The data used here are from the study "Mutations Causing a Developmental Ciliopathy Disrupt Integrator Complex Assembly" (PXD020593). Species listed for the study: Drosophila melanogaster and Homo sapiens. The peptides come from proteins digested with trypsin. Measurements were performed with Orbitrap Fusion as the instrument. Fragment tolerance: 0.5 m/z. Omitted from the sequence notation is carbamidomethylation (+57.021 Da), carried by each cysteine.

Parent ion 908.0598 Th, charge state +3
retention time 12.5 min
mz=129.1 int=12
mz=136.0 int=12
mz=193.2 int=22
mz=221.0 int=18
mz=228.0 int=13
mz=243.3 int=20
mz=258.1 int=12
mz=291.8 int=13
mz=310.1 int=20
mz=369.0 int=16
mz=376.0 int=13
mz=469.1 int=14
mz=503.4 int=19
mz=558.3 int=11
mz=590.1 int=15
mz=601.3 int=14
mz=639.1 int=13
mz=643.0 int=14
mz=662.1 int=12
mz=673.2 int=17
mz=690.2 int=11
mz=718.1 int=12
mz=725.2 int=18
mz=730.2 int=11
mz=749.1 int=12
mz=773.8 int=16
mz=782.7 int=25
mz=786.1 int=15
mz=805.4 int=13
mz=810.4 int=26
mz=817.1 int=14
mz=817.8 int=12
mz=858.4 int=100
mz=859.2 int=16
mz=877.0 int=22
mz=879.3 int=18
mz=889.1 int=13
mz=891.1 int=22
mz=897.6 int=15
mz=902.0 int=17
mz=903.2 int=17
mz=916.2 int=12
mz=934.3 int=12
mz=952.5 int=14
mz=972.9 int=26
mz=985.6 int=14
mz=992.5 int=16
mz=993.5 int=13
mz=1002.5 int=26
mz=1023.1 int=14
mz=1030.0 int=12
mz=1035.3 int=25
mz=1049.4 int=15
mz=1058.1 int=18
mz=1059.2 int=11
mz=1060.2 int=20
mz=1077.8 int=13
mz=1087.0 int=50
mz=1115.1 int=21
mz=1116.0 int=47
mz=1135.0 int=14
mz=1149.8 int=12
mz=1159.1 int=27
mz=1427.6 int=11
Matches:
1. GYAGGSGGGGGGGGGGGGGGGQQNWMQNNRR, 0.90
Molecular formula: C106H160N44O40S; Intensity explained: 25%; Bonds covered: 7 of 30; Order taken from the database: G1-Y2, A3-G5, S6-G7, G16-R31
Fragment annotation: Y immonium (136.0) | a2 (193.2) | b2 (221.0) | y24 3+ (725.2) | y16 2+ (858.4) | y18 2+ (916.2) | y20 2+ (972.9) | y22 2+ (1030.0) | y24 2+ (1087.0) | y26 2+ (1159.1)